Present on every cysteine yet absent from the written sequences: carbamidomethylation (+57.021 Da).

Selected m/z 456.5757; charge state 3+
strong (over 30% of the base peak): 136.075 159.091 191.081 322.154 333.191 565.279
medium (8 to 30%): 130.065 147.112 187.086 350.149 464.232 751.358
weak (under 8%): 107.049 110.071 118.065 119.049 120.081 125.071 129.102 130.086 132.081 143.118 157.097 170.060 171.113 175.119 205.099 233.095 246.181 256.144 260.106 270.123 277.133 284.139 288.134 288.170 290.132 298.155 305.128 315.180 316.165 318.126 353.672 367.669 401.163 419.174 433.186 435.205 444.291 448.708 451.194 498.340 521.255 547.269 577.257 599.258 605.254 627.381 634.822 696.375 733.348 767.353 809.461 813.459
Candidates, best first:
1) VADCLLHDVGIR | strong
Modifications: only the fixed ones
Theoretical neutral mass: 1366.7027 Da
Precursor mass error: +1.9 ppm
Bonds covered: 6 of 11
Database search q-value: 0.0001
Ions assigned:
- 143.12: a2
- 171.11: b2
- 110.07: imm(H)
- 696.38: y6
- 175.12: y1
- 634.82: y11++
- 809.46: y7
- 444.29: y4

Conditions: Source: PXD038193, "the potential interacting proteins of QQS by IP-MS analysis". This one is from Arabidopsis thaliana. Experimental condition: material: anthers; time: flower stage 12-15; genotype: wild type; extract: anti-FLAG immunoprecipitation. Digestion was done with trypsin. Fragmentation: HCD; instrument: LTQ.